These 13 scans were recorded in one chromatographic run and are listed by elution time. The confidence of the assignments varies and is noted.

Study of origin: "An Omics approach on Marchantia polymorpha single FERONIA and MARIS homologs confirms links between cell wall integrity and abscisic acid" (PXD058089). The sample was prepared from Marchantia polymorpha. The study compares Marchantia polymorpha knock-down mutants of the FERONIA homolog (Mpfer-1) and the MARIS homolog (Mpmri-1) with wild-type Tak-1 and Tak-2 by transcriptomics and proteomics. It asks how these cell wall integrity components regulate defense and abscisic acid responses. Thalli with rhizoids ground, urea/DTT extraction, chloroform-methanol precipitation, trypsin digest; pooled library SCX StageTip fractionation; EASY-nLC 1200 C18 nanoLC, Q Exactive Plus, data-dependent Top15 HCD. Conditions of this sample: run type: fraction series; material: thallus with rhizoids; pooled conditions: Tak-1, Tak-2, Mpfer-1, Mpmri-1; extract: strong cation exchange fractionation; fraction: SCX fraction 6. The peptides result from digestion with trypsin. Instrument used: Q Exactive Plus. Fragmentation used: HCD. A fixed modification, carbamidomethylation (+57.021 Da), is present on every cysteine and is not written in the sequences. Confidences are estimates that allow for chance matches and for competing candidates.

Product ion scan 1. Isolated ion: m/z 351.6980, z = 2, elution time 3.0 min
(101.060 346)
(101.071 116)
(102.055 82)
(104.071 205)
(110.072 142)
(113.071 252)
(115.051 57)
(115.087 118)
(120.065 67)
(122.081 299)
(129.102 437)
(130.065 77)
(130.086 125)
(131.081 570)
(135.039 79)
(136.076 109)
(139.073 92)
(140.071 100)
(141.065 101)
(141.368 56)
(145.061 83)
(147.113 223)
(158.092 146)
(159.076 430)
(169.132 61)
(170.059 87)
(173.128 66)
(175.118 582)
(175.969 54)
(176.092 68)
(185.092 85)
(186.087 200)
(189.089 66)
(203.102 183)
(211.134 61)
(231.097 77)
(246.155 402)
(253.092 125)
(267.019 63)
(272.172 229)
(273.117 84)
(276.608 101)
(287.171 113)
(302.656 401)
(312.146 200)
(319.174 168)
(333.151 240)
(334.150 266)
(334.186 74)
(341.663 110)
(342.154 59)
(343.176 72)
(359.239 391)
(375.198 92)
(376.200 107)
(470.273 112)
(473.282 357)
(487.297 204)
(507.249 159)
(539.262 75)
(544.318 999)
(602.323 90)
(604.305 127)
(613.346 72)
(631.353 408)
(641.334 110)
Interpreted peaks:
ion	m/z
y1 +R	175.118
y2 +A	246.155
y3 +L	359.239
y4 +Q	487.297
y5 +G	544.318
y6 +S	631.353
b2 +AS	159.076
y1-NH3	158.092
y4-NH3	470.273
b2-H2O	141.065
a2	131.081
internal-SGQ	273.117
Imm-Q	101.071
Peptide matches:
1. ASGQLAR (secure)
Mods: none

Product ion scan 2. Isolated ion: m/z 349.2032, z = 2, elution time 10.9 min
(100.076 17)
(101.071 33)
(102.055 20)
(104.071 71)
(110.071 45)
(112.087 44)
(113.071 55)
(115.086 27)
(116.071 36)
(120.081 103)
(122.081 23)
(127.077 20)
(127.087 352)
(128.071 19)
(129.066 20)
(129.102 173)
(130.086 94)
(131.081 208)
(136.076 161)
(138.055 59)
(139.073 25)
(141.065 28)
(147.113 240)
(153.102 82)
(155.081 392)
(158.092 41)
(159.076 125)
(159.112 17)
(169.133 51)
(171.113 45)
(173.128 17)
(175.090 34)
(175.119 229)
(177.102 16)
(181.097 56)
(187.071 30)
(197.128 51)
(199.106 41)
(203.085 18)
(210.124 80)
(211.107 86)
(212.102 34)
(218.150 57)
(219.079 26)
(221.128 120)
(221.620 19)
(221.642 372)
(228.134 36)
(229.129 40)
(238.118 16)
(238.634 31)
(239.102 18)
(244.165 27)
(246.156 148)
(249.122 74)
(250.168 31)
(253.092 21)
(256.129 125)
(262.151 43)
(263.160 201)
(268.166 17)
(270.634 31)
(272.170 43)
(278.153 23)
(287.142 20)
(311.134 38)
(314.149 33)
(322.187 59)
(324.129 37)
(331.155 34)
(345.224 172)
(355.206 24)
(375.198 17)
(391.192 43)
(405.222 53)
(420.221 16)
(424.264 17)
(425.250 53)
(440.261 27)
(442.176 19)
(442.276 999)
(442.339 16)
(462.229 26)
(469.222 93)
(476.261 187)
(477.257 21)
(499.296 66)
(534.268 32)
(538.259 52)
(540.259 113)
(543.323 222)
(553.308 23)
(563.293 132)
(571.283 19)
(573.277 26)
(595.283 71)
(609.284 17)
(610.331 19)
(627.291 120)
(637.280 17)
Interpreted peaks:
ion	m/z
y1 +R	175.119
y2 +A	246.156
y3 +V	345.224
y4 +P	442.276
y4²⁺	221.642
y5 +T	543.323
b2 +GP	155.081
b3 +T	256.129
y1-NH3	158.092
y2-NH3	229.129
y4-H2O	424.264
y4-NH3	425.250
y5-H2O²⁺	263.160
b3-H2O	238.118
a2	127.087
a3	228.134
internal-PV-CO	169.133
internal-VA	171.113
internal-PT-H2O	181.097
internal-PV	197.128
internal-PT	199.106
internal-PVA	268.166
Imm-R-NH3	112.087
Peptide matches:
1. GPTPVAR (favoured)

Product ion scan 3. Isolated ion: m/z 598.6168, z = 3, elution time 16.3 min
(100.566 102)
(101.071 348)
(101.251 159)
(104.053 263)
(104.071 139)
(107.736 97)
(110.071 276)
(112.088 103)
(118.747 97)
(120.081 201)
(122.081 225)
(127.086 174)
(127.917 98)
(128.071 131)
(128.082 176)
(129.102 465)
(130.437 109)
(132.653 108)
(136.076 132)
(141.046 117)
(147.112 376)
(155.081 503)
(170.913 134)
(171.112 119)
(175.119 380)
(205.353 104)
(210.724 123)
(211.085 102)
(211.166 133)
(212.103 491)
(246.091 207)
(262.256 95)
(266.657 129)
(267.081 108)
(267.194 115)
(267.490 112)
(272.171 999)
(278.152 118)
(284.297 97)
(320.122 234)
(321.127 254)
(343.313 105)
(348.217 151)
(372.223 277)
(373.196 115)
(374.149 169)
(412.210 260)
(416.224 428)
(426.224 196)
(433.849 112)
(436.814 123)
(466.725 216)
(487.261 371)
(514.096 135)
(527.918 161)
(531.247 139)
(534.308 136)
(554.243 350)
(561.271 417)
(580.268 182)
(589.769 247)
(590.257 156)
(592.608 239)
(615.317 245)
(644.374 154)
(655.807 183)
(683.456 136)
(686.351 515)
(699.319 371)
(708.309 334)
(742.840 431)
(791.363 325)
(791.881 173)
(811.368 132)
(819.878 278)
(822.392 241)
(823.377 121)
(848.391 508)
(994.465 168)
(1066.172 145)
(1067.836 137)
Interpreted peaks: -
Peptide matches: unidentified

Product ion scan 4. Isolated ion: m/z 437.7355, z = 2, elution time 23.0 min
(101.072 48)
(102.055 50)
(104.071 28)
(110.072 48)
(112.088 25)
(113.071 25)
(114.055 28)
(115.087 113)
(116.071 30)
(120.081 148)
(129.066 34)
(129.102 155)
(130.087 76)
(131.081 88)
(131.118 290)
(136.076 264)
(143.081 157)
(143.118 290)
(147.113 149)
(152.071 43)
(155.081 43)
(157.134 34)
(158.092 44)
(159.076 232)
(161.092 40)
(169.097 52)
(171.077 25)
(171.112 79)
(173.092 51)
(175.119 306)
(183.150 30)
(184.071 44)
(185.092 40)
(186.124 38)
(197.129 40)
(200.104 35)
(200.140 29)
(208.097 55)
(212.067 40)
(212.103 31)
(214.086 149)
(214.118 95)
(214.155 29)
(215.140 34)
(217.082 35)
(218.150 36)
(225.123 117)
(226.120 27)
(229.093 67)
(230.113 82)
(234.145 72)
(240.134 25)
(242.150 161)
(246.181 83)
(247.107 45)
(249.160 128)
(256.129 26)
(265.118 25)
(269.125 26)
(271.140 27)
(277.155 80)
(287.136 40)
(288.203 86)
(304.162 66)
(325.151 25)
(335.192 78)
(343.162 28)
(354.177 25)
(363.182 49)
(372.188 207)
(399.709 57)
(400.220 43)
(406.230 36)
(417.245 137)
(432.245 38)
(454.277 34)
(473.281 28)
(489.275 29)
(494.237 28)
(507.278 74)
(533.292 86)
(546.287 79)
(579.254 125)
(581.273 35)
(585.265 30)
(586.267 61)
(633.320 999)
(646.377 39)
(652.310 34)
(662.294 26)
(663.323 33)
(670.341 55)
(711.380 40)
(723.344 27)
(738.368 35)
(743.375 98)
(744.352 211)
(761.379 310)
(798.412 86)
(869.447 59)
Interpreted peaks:
ion	m/z
y1 +R	175.119
y2 +E	304.162
y3 +L	417.245
y4 +E	546.287
y5 +S	633.320
y6 +Q	761.379
b2 +IQ	242.150
y1-NH3	158.092
y2-NH3	287.136
y3-NH3	400.220
y6-H2O	743.375
y6-NH3	744.352
y6-H2O²⁺	372.188
b2-NH3	225.123
a2	214.155
Imm-Q	101.072
Imm-E	102.055
Imm-R-NH3	112.088
Peptide matches:
1. IQSELER (secure)
Mods: none

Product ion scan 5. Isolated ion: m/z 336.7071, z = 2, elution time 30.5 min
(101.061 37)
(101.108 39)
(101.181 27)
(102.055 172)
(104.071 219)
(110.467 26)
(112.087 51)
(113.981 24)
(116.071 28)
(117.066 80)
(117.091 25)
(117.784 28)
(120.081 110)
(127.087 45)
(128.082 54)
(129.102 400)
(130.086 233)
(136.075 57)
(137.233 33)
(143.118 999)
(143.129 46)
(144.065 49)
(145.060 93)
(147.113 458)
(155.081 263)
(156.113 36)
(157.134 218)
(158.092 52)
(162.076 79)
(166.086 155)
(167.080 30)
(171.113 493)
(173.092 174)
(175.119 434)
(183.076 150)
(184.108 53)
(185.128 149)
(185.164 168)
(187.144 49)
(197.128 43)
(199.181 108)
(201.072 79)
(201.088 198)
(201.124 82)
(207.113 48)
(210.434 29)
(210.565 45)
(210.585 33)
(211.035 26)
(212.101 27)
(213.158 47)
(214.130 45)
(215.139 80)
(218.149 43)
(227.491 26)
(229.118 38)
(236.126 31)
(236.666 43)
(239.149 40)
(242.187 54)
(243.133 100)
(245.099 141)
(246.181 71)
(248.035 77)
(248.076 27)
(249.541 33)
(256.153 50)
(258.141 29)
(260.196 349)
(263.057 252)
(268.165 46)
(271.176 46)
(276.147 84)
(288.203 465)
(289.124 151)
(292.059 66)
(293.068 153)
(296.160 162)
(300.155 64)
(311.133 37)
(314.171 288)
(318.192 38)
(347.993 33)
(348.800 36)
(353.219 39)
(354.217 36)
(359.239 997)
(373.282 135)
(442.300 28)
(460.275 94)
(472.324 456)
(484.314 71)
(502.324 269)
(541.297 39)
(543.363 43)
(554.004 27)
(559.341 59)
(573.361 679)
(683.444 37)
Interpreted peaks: -
Peptide matches: no reliable match

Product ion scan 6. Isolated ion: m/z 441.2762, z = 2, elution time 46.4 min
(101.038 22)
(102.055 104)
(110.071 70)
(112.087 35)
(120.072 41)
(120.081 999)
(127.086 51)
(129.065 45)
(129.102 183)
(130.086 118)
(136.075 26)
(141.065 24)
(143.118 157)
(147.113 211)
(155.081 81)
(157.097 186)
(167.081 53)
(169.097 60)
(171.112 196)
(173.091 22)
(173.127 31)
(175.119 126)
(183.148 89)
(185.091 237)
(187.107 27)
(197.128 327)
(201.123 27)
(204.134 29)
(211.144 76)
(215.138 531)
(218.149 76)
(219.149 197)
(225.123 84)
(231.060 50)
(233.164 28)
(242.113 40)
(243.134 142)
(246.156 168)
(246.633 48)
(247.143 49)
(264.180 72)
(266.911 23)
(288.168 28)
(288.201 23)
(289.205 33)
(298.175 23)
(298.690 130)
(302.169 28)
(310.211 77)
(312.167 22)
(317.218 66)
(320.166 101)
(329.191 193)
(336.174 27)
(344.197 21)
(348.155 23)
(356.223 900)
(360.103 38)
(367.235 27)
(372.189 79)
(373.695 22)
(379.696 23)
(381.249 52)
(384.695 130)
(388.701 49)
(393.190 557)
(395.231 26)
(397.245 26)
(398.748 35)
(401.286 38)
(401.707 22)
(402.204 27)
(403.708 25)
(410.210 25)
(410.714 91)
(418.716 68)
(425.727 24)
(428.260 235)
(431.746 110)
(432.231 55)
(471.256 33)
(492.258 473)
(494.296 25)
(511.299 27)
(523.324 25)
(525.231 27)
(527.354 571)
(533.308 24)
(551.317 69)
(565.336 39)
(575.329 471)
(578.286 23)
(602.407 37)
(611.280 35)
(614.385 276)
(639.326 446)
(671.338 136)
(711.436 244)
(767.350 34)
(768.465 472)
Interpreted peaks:
ion	m/z
y1 +K	147.113
y2 +A	218.149
y3 +V	317.218
y5 +PL	527.354
y5²⁺	264.180
y6 +S	614.385
y7 +P	711.436
y7²⁺	356.223
y8 +G	768.465
b2 +LG	171.112
b6	565.336
y1-H2O	129.102
y1-NH3	130.086
y2-NH3	201.123
y6-H2O²⁺	298.690
a2	143.118
internal-GPS	242.113
internal-SPL	298.175
internal-PLV	310.211
internal-PLVA	381.249
internal-PSPL	395.231
internal-SPLV	397.245
internal-PSPLV	494.296
Peptide matches:
1. LGPSPLVAK (probable)
Mods: none

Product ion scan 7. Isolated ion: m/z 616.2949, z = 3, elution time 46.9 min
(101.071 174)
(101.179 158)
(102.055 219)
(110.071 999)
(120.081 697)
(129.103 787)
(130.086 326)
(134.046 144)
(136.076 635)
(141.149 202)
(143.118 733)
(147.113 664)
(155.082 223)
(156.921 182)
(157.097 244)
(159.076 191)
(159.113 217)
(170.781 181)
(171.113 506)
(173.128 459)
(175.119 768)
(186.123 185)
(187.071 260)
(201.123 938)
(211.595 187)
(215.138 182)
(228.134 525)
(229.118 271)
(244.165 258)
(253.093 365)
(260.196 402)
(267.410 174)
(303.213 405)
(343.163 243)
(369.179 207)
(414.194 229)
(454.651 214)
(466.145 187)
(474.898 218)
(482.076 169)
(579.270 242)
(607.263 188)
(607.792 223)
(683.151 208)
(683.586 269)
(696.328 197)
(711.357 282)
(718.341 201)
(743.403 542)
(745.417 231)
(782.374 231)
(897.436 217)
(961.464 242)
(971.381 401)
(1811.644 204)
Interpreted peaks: -
Peptide matches: no peptide assigned

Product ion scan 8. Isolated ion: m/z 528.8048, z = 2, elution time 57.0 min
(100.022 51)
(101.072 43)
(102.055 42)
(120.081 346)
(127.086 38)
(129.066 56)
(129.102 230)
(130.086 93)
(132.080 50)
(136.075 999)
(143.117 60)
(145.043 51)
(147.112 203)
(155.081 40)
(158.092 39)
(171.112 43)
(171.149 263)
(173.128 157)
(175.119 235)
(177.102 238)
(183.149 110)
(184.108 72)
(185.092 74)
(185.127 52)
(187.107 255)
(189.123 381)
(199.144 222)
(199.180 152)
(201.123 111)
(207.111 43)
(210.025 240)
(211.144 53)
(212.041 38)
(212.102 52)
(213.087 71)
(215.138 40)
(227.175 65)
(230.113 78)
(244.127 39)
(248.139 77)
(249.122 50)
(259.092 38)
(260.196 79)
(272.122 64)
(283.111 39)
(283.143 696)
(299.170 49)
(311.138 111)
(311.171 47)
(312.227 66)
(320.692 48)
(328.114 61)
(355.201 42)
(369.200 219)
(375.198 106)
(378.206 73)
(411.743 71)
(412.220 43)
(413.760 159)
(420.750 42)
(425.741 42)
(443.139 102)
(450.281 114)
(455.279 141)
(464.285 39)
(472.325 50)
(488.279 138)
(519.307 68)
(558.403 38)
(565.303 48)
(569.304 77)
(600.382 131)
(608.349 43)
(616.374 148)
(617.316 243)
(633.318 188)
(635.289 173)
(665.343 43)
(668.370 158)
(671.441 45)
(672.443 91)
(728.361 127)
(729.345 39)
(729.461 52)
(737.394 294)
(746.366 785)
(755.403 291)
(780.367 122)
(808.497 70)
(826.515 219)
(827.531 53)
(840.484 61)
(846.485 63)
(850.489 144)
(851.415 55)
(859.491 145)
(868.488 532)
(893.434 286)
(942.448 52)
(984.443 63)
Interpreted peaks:
ion	m/z
y2 +LG	189.123
b6	569.304
b7 +V	668.370
b8 +S	755.403
b8²⁺	378.206
b9 +L	868.488
y2-H2O	171.112
b8-H2O	737.394
b8-H2O²⁺	369.200
b9-H2O²⁺	425.741
Imm-Q	101.072
Peptide matches:
1. KQTGPGVSLLG (uncertain)
Likely co-fragmented peptide: YFEELAER (2+, m/z 528.75): y1 175.119, b2 311.138, y3 375.198, y4 488.279, y6 746.366, y7 893.434

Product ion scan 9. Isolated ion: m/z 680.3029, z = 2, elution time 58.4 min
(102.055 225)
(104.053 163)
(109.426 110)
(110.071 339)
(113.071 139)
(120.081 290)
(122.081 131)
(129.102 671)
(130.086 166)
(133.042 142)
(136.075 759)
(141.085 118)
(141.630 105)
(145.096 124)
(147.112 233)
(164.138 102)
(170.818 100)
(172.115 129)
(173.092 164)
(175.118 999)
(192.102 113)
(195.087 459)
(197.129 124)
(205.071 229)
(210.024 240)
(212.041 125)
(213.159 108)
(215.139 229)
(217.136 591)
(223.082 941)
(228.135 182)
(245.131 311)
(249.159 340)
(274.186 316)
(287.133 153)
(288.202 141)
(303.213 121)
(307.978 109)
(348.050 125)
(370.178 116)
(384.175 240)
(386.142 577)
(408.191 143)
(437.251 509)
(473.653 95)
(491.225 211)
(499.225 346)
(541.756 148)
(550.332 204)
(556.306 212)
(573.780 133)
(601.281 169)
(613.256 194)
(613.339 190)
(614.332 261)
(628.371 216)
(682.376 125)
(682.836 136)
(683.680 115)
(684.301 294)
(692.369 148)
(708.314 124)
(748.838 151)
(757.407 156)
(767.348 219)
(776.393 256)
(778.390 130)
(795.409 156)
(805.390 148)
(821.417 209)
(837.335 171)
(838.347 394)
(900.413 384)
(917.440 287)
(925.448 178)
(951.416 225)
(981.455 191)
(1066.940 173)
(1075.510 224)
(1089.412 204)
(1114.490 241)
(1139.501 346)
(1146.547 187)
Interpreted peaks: -
Peptide matches: unidentified

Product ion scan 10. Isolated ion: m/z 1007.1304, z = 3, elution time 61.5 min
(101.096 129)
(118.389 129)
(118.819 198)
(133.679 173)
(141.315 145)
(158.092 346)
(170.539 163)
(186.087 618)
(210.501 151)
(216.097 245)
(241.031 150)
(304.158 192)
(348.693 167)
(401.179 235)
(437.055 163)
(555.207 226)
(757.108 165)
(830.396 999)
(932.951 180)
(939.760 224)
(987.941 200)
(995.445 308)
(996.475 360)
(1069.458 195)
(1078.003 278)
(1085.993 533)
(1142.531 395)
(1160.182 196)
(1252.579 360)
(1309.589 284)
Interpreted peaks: -
Peptide matches: no peptide assigned

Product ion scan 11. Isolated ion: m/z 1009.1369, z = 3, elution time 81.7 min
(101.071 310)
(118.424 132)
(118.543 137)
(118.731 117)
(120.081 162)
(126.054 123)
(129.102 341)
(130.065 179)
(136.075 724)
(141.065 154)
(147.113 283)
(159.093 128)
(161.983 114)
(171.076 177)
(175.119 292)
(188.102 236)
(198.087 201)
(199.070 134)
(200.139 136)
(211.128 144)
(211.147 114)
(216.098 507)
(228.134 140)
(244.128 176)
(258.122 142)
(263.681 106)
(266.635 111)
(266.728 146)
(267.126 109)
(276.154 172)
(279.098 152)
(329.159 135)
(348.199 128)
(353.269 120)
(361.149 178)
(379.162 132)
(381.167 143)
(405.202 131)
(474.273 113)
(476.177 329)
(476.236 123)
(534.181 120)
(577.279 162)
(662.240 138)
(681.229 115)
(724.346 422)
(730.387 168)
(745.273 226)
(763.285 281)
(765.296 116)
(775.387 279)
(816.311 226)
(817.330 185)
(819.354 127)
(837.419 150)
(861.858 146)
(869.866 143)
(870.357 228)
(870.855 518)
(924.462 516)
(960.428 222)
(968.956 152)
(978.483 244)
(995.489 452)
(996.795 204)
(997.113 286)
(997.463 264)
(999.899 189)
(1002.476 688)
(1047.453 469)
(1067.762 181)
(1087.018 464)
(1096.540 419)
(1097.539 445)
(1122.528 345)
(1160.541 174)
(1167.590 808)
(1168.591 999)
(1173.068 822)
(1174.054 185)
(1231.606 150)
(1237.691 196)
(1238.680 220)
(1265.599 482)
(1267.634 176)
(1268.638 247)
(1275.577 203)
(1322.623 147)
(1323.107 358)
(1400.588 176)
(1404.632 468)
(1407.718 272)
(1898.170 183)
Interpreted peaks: -
Peptide matches: unidentified

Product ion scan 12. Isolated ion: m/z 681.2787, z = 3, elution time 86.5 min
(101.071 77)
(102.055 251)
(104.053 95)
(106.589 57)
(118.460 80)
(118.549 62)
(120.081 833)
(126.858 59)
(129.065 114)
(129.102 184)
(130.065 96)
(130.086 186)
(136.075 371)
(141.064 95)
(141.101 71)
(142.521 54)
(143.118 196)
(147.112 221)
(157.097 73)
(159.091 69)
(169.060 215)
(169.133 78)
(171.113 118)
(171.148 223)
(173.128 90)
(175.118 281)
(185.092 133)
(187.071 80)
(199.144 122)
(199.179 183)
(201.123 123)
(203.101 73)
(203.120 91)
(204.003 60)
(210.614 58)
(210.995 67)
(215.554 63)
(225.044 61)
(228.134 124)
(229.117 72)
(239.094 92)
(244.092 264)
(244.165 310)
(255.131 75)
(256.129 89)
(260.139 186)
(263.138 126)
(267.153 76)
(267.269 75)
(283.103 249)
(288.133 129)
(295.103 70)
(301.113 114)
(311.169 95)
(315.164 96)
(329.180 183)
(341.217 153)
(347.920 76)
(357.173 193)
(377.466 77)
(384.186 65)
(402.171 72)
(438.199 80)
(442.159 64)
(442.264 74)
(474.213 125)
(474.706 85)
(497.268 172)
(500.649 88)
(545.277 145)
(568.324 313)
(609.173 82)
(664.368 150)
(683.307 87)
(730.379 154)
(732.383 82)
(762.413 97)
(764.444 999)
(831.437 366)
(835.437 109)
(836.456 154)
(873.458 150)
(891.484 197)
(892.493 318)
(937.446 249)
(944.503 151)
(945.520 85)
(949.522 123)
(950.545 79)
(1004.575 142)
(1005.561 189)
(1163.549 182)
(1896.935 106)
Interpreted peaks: -
Peptide matches: unknown

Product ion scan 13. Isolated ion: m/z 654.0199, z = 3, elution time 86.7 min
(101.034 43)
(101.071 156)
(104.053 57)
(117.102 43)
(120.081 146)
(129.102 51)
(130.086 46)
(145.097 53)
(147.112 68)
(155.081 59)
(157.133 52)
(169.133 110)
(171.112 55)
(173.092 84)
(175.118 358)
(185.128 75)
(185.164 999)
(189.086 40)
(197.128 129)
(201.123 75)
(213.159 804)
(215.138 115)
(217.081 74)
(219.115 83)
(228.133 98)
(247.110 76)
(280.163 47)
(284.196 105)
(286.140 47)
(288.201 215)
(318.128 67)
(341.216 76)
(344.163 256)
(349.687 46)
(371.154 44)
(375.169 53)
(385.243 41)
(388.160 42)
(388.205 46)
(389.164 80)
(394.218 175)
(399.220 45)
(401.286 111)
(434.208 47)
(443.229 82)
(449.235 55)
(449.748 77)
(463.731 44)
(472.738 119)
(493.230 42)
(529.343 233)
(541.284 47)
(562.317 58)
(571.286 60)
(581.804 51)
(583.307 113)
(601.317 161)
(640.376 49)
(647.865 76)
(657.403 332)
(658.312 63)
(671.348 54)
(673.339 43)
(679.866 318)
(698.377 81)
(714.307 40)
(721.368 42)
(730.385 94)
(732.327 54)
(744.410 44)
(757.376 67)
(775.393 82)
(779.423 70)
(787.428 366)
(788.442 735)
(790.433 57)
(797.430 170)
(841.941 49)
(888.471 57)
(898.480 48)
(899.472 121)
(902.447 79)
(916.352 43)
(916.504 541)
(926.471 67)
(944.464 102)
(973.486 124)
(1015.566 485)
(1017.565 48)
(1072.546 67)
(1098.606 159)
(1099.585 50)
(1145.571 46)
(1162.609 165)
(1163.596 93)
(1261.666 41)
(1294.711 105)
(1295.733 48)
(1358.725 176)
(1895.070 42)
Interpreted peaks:
ion	m/z
y1 +R	175.118
y2 +L	288.201
y3 +L	401.286
y4 +Q	529.343
y5 +Q	657.403
y6 +M	788.442
y7 +Q	916.504
y8 +V	1015.566
y9 +M[+15.9949]	1162.609
y9²⁺	581.804
y10 +V	1261.666
y11 +P	1358.725
y11²⁺	679.866
y12²⁺ +T	730.385
b2 +VL	213.159
b3 +A	284.196
b4 +T	385.243
b6 +DT	601.317
b7 +P	698.377
b8 +V	797.430
b9 +M[+15.9949]	944.464
y5-NH3	640.376
y7-NH3	899.472
y9-CH4SO	1098.606
y9-NH3	1145.571
y11-CH4SO²⁺	647.865
y11-NH3²⁺	671.348
b6-H2O	583.307
b8-H2O	779.423
b9-H2O	926.471
a2	185.164
internal-AT-CO	145.097
internal-AT-H2O	155.081
internal-LA-CO	157.133
internal-PV-CO	169.133
internal-AT	173.092
internal-LA	185.128
internal-TD-CO	189.086
internal-PV	197.128
internal-TD	217.081
internal-VM[+15.9949]-CO	219.115
internal-VQ	228.133
internal-VM[+15.9949]	247.110
internal-TDT	318.128
internal-PVM[+15.9949]	344.163
internal-M[+15.9949]VQ	375.169
internal-QMQ	388.160
internal-ATDT	389.164
internal-PVM[+15.9949]V	443.229
internal-PVM[+15.9949]VQ	571.286
Imm-Q	101.071
Imm-M	104.053
Peptide matches:
1. VLATDTPVM[+15.9949]VQMQQLLR selected as M+1 (probable)
Mods: oxidation on M9